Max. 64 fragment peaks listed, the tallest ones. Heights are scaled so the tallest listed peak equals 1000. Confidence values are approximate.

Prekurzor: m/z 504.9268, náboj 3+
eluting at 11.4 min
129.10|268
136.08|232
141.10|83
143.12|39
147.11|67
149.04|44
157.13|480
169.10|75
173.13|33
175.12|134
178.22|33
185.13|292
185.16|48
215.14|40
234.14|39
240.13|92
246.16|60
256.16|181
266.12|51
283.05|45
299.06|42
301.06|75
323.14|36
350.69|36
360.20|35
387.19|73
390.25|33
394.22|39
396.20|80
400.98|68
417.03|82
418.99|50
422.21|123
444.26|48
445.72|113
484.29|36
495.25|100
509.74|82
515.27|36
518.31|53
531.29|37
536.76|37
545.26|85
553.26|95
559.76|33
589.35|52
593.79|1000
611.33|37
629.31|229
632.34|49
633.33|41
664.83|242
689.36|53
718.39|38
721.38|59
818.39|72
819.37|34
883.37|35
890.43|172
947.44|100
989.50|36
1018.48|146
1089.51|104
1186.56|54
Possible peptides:
1. ALAAPAAEE(cam)KEEAR (confidence 0.25)
2. ALAAPAAEEKE(cam)EAR (confidence 0.20)
3. ALAAPAAEEKEE(cam)AR (confidence 0.20)
4. ALAAPAAEEK(cam)EEAR (confidence 0.05)
Localization is not certain.
Measured neutral mass: 1511.759 Da
Ion assignments (first sequence):
129.10|268 "none"
136.08|232 "none"
141.10|83 "int. AP-28"
143.12|39 "none"
147.11|67 "none"
149.04|44 "none"
157.13|480 "a2"
169.10|75 "int. AP"
173.13|33 "none"
175.12|134 "y1"
178.22|33 "none"
185.13|292 "b2"
185.16|48 "none"
215.14|40 "none"
234.14|39 "none"
240.13|92 "int. AAP"
246.16|60 "y2"
256.16|181 "b3"
266.12|51 "none"
283.05|45 "none"
299.06|42 "none"
301.06|75 "none"
323.14|36 "none"
350.69|36 "none"
360.20|35 "none"
387.19|73 "int. KEE"
390.25|33 "none"
394.22|39 "none"
396.20|80 "none"
400.98|68 "none"
417.03|82 "none"
418.99|50 "none"
422.21|123 "none"
444.26|48 "none"
445.72|113 "none"
484.29|36 "none"
495.25|100 "none"
509.74|82 "y8^2+"
515.27|36 "none"
518.31|53 "none"
531.29|37 "none"
536.76|37 "none"
545.26|85 "y9^2+"
553.26|95 "none"
559.76|33 "none"
589.35|52 "none"
593.79|1000 "y10^2+"
611.33|37 "none"
629.31|229 "y11^2+"
632.34|49 "y5"
633.33|41 "none"
664.83|242 "y12^2+"
689.36|53 "none"
718.39|38 "none"
721.38|59 "none"
818.39|72 "y6"
819.37|34 "none"
883.37|35 "none"
890.43|172 "none"
947.44|100 "y7"
989.50|36 "none"
1018.48|146 "y8"
1089.51|104 "y9"
1186.56|54 "y10"

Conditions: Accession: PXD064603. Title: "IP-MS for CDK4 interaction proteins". The specimen is from Homo sapiens. Experimental condition: strain: HEK-293T; material: cells; genotype: Flag empty vector; treatment: anti-Flag immunoprecipitation; time: 48 h after transfection; extract: Flag M2-agarose pull-down, SDS-PAGE. Protease: trypsin. Fragmentation by HCD; spectra measured on Orbitrap Fusion Lumos.